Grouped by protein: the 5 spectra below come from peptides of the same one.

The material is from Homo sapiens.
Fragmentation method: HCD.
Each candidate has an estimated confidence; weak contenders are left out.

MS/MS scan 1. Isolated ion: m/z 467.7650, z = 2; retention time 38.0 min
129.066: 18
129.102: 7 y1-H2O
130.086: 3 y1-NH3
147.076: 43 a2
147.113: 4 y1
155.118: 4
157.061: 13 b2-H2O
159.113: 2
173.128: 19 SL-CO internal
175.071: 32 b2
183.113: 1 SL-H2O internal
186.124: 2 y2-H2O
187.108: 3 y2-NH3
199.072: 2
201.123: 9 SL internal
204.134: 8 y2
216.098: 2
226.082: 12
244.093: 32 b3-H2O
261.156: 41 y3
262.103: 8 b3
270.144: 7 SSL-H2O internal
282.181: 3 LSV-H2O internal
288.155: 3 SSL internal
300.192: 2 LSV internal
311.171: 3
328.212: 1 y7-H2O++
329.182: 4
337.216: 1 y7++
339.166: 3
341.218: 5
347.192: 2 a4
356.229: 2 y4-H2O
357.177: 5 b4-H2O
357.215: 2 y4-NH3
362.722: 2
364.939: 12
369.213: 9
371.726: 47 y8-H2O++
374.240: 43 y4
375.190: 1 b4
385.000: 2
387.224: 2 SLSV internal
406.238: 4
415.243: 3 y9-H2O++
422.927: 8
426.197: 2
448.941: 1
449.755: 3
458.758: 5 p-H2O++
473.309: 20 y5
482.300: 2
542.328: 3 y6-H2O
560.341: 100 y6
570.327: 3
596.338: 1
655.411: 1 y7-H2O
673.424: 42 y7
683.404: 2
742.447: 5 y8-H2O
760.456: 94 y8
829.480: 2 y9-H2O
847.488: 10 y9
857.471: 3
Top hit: SSSLSVLGGK
Conf.: 99%
Also possible: nothing close

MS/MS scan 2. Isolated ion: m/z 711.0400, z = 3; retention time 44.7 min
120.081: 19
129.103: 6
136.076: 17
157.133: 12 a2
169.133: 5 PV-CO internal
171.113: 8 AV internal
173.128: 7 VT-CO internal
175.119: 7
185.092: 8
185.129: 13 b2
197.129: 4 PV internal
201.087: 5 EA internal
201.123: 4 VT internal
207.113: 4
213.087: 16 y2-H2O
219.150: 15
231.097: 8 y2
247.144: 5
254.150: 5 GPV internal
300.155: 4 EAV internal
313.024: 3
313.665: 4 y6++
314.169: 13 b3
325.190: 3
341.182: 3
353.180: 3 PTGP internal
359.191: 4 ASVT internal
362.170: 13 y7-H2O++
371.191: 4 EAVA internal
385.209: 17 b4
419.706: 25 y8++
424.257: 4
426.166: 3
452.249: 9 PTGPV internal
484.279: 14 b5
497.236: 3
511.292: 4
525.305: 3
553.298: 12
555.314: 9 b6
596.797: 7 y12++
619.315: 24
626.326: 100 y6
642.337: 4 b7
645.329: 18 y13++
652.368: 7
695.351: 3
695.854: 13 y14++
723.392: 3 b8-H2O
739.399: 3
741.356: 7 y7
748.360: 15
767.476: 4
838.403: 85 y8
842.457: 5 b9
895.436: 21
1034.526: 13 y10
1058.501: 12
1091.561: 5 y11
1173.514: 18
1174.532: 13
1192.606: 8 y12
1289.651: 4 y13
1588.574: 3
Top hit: ALEAVASVTPTGPVPDPARAPD
Conf.: 99%
Also possible: nothing close

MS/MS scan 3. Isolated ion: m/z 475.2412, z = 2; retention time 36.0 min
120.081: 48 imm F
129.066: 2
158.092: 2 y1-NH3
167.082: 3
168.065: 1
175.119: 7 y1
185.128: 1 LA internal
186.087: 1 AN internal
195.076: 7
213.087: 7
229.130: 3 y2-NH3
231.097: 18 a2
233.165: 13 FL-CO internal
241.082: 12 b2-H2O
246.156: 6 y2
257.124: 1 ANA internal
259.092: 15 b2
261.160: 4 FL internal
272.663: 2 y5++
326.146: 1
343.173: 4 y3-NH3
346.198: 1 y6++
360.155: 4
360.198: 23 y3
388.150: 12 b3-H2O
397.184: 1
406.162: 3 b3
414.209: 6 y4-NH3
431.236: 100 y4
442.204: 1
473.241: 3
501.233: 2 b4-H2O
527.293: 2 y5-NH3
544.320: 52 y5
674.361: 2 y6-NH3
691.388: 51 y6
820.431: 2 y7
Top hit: EEFLANAR
Conf.: 99%
Also possible: nothing close

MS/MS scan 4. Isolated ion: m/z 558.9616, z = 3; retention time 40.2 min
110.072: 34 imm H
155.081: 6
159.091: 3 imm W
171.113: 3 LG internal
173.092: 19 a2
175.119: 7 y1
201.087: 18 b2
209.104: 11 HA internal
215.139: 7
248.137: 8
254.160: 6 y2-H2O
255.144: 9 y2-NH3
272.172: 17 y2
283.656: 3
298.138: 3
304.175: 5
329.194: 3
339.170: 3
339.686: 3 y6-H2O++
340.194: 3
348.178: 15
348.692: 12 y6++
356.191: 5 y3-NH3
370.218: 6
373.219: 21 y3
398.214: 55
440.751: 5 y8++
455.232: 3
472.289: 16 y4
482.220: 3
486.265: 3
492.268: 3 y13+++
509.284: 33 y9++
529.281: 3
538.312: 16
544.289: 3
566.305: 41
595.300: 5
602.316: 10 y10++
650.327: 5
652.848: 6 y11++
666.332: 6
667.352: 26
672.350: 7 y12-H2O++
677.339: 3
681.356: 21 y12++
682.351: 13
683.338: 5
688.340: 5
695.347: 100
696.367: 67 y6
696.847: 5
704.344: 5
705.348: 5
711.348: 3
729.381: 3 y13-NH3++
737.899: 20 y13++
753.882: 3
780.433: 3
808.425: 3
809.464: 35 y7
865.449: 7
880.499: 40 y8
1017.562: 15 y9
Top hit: AELGTWHALHSVTPR
Conf.: 99%
Also possible: nothing close

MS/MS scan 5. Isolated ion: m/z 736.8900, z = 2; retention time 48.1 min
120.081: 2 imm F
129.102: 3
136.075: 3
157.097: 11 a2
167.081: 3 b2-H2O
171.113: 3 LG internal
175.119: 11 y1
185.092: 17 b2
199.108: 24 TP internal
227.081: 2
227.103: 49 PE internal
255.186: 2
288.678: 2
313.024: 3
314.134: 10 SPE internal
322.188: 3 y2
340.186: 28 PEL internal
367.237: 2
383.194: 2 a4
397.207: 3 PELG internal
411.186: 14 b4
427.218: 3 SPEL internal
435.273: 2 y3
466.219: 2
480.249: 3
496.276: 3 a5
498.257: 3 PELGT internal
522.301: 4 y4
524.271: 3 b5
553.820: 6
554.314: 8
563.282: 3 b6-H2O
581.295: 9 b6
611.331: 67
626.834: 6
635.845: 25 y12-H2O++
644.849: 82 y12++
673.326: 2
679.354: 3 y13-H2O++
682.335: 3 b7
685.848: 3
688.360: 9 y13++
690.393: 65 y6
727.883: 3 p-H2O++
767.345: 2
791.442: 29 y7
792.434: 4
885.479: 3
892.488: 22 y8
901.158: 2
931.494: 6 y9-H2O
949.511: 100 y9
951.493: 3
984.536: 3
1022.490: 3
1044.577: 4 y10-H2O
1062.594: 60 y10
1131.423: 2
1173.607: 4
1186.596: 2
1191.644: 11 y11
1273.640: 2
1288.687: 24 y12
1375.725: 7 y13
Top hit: PSPELGTTPASIFR
Conf.: 99%
Also possible: nothing close

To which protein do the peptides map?
GAS2-like protein 1 (GAS2L1, Q99501).

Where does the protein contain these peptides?
PSPELGTTPASIFR (491-504), EEFLANAR (523-530), ALEAVASVTPTGPVPDPARAPD (531-552), SSSLSVLGGK (567-576), AELGTWHALHSVTPR (660-674).

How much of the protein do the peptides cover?
The coverage comes to 69 of 681 residues, or 10%.